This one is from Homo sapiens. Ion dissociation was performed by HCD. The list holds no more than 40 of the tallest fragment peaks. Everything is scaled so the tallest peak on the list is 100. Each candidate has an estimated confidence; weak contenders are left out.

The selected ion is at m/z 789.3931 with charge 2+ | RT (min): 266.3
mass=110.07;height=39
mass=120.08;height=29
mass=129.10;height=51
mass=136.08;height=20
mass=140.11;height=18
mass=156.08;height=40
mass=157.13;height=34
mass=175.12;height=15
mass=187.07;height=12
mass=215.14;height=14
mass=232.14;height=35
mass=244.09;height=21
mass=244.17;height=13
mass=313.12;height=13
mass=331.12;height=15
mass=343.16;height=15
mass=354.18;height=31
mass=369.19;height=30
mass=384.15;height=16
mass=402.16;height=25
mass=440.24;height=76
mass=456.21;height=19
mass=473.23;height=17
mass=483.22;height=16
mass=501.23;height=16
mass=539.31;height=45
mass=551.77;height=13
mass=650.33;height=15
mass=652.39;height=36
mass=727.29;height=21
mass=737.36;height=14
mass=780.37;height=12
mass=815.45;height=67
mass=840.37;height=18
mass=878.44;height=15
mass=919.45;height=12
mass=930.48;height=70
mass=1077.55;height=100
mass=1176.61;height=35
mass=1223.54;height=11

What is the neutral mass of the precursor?
It comes to 1576.772 Da, via (m/z − 1.00728) × 2.

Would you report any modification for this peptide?
No, none to report.

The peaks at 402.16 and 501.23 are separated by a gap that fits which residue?
The spacing of 99.07 matches valine (V), whose residue mass is 99.07.

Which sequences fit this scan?
ASGGEVFDYLVAHGR
Confidence: 99%

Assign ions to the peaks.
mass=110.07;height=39 imm H
mass=120.08;height=29 imm F
mass=129.10;height=51 ?
mass=136.08;height=20 imm Y
mass=140.11;height=18 ?
mass=156.08;height=40 ?
mass=157.13;height=34 ?
mass=175.12;height=15 y1
mass=187.07;height=12 internal GE
mass=215.14;height=14 ?
mass=232.14;height=35 y2
mass=244.09;height=21 internal GGE
mass=244.17;height=13 ?
mass=313.12;height=13 ?
mass=331.12;height=15 internal SGGE
mass=343.16;height=15 internal GGEV
mass=354.18;height=31 ?
mass=369.19;height=30 y3
mass=384.15;height=16 b5-H2O
mass=402.16;height=25 b5
mass=440.24;height=76 y4
mass=456.21;height=19 ?
mass=473.23;height=17 a6
mass=483.22;height=16 b6-H2O
mass=501.23;height=16 b6
mass=539.31;height=45 y5
mass=551.77;height=13 ?
mass=650.33;height=15 ?
mass=652.39;height=36 y6
mass=727.29;height=21 ?
mass=737.36;height=14 ?
mass=780.37;height=12 ?
mass=815.45;height=67 y7
mass=840.37;height=18 ?
mass=878.44;height=15 ?
mass=919.45;height=12 ?
mass=930.48;height=70 y8
mass=1077.55;height=100 y9
mass=1176.61;height=35 y10
mass=1223.54;height=11 ?

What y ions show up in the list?
y1, y2, y3, y4, y5, y6, y7, y8, y9 and y10.

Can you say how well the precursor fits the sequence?
Taking 789.3890 as the calculated m/z, the error equals +5.2 ppm.

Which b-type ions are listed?
b5 and b6.

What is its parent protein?
Serine/threonine-protein kinase MARK1 (MARK1, Q9P0L2), residues 139 to 153 (not unique: other genes encoding it, 2).